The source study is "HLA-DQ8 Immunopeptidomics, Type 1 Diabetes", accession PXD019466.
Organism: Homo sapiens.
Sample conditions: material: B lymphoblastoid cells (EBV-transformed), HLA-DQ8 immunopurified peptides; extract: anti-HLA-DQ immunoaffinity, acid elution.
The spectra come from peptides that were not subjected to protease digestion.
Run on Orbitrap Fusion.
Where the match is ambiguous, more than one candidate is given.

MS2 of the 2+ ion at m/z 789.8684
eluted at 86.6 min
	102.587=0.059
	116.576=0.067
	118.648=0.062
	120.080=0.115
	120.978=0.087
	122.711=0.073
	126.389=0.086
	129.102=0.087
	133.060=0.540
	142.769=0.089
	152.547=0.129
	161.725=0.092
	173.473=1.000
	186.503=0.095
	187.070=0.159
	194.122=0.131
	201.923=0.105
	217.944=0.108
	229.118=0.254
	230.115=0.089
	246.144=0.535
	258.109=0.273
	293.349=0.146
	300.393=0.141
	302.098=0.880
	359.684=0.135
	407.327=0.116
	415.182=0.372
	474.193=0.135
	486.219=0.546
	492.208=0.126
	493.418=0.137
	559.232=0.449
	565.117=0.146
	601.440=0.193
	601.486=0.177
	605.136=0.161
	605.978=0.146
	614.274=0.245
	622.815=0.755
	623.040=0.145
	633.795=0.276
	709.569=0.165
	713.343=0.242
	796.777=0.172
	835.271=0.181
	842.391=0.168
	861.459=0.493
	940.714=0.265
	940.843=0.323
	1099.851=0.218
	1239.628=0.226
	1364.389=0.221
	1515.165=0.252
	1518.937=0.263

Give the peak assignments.
133.06 -> y1 +N | 246.14 -> y2 +L | 187.07 -> b2 +DA | 302.10 -> b3 +D | 415.18 -> b4 +L | 486.22 -> b5 +A | 614.27 -> b6 +Q | 713.34 -> b7 +V | 842.39 -> b8 +E | 229.12 -> y2-NH3 | 492.21 -> internal-ESFQ | 120.08 -> immonium F

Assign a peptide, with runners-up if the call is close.
DADLAQVESFQELN
Confidence in the match: very high